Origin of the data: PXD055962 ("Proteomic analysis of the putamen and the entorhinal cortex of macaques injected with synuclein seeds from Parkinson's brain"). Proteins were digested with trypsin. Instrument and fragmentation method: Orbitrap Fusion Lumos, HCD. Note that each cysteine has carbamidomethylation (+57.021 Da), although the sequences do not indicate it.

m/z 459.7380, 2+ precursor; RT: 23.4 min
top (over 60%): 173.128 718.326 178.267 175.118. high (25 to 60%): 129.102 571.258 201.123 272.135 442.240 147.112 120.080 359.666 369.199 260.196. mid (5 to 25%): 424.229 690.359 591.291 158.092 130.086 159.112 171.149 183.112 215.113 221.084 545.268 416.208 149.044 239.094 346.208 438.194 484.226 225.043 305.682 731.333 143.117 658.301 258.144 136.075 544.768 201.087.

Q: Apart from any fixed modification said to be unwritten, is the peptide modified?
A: No, there is none to report.

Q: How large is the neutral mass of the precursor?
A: Multiplying (m/z − 1.00728) by 2 gives a neutral mass of 917.461 Da.

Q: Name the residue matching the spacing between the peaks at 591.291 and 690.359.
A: Taking the difference yields 99.068, in agreement with valine (V), residue mass 99.068.

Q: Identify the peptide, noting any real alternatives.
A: EVVNMAQK (prob. 98%)

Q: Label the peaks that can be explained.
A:
m/z 129.102: y1-H2O+
m/z 130.086: y1-NH3+
m/z 147.112: y1+
m/z 201.123: a2+
m/z 258.144: y2-NH3+
m/z 346.208: y3+
m/z 591.291: y5+
m/z 690.359: y6+

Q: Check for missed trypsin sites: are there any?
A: Missed sites: 0.